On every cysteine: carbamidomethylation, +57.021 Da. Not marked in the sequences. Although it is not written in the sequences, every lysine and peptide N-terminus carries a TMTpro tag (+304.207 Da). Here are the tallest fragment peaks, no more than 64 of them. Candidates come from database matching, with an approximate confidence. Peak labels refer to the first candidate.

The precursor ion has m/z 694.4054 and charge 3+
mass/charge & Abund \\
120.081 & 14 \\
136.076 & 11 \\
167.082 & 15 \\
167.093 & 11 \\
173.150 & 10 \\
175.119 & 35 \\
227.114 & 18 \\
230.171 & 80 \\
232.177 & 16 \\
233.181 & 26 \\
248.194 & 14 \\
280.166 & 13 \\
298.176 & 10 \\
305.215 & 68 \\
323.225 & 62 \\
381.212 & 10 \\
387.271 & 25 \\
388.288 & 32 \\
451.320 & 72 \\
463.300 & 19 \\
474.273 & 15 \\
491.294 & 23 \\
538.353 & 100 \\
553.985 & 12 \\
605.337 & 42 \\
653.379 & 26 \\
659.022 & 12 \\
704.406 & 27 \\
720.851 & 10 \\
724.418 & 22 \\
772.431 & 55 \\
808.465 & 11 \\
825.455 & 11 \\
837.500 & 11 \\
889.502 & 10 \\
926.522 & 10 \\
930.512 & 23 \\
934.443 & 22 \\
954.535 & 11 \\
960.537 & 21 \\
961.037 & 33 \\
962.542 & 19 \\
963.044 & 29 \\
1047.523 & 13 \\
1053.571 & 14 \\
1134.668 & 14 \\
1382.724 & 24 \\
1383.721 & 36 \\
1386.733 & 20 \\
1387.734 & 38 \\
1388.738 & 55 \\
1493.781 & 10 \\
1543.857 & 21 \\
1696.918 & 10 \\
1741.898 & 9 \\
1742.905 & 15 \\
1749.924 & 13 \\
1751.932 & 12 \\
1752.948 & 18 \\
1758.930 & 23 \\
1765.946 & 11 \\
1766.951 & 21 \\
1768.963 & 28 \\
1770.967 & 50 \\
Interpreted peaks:
* 280.17 = int. PSL-H2O
* 298.18 = int. PSL
* 305.22 = tag ion
* 451.32 = y1
* 463.30 = a1
* 474.27 = b5^2
* 491.29 = b1
* 538.35 = y2
* 605.34 = b2
* 653.38 = y3
* 704.41 = b3
* 724.42 = y4
* 772.43 = b11^2
* 837.50 = y5
* 930.51 = b5-NH3
* 1134.67 = y8
* 1543.86 = b11
Peptide: WNVSRPSLLADSK (confident)
Modified residues: only the fixed ones
Chemical formula: C81[13C]14H155N21[15N]4O26
Mass error: +0.8 ppm
Intensity explained: 36%
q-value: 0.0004
Organism: Mus musculus

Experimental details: Sample from Mus musculus. Sample details: run type: fraction series; material: leukemia cells from xenograft; health: CRLF2-rearranged Ph-like B-cell acute lymphoblastic leukemia; treatment: ruxolitinib in vivo; extract: TiO2 phosphopeptide enrichment; mixed channels: ruxolitinib 0, 3, 7, 28, 56 days in two xenograft models; fraction: 17. Digest: trypsin. The measurements used Q Exactive HF as the mass spectrometer and HCD for fragmentation.